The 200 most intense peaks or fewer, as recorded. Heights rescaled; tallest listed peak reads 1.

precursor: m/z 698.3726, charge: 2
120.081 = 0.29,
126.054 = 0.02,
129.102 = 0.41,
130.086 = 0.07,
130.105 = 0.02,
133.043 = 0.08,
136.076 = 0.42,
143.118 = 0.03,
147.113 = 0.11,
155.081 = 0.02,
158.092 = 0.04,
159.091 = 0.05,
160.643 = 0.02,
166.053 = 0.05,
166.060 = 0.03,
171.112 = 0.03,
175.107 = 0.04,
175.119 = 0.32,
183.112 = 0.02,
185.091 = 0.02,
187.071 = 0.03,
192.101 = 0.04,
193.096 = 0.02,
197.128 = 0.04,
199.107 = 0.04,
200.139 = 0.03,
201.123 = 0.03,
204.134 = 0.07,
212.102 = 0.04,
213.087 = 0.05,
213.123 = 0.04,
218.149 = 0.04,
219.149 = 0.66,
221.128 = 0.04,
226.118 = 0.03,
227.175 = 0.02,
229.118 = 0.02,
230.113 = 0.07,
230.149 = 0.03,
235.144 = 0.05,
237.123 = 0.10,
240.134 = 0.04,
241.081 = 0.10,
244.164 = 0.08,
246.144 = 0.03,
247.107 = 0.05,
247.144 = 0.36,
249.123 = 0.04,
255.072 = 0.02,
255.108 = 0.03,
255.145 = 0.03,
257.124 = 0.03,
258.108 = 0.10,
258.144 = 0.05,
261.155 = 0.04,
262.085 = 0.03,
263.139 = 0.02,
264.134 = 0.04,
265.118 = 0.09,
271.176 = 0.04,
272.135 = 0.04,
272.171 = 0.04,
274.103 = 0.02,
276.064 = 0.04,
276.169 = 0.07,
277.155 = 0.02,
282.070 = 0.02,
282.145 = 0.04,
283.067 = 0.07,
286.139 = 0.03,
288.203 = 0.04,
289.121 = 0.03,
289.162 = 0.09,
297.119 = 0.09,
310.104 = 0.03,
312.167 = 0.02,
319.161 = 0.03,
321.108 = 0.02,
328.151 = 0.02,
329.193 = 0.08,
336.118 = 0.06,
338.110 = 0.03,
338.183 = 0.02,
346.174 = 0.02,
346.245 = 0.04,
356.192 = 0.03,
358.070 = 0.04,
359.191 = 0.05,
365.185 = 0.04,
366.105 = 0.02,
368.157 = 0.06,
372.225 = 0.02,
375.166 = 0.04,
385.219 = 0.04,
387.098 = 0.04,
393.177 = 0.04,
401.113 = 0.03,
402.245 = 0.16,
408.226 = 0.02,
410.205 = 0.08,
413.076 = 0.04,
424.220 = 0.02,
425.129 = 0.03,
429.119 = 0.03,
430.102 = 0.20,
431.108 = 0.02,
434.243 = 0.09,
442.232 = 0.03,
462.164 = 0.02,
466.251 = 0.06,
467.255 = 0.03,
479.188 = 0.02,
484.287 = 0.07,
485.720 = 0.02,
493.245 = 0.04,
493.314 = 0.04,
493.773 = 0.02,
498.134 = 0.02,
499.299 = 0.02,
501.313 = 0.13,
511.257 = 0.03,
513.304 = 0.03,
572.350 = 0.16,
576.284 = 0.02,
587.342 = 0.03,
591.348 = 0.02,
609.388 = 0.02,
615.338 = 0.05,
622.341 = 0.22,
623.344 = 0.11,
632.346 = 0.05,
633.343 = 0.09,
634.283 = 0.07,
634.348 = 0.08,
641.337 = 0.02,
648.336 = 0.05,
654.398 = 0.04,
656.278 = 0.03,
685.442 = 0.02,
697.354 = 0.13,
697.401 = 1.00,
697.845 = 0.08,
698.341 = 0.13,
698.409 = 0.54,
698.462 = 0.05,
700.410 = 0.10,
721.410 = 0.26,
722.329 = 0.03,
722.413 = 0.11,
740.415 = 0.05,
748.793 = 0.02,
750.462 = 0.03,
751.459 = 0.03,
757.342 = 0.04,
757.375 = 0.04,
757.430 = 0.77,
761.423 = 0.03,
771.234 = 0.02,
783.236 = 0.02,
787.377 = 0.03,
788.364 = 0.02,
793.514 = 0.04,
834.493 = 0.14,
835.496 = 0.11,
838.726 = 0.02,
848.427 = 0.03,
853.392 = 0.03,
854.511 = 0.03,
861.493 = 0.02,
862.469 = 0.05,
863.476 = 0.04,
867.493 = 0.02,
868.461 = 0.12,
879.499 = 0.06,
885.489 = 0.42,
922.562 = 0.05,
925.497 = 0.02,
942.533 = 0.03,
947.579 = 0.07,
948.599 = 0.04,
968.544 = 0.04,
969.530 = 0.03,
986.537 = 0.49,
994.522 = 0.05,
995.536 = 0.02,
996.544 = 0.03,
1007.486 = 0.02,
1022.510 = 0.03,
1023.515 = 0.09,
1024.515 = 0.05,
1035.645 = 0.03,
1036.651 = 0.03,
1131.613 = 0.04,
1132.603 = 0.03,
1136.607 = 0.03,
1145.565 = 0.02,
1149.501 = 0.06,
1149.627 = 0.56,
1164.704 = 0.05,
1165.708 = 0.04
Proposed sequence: FVYTQGQAVLNR
Conf.: 99%
Next best: nothing close
Modified residues: none; Calculated monoisotopic mass: 1394.7306 Da; Share of listed intensity explained: 36%; Protein: Aminopeptidase B (RNPEP, Q9H4A4); Organism: Homo sapiens; Neutral mass: 1394.731 Da; Order not shown by the fragments: F1-V2
Fragment annotation: 757.430 y7; 219.149 a2; 986.537 y9; 885.489 y8; 136.076 imm(Y); 247.144 b2; 175.119 y1; 120.081 imm(F); 572.350 y5; 402.245 y3; 501.313 y4; 868.461 y8-NH3; 700.410 y6; 237.123 internal YT-CO; 289.162 y2; 265.118 internal YT; 410.205 b3; 230.113 internal TQ; 484.287 y4-NH3; 247.107 internal YT-H2O; 235.144 internal VY-CO; 272.135 y2-NH3; 375.166 internal YTQ-H2O; 158.092 y1-NH3; 493.245 b4-H2O; 385.219 y3-NH3; 393.177 internal YTQ; 212.102 internal TQ-H2O; 511.257 b4; 143.118 internal AV-CO; 257.124 internal GQA; 171.112 internal AV; 356.192 internal GQAV; 493.773 y9^2; 263.139 internal VY

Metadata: This sample is of Homo sapiens origin. Sample details: clinical group: histologically normal; time: fetal; material: gut; extract: basic reversed-phase peptide fractionation; method: basic reversed-phase fractionation, LTQ Orbitrap Elite; fraction: 17. The spectra were recorded with HCD fragmentation.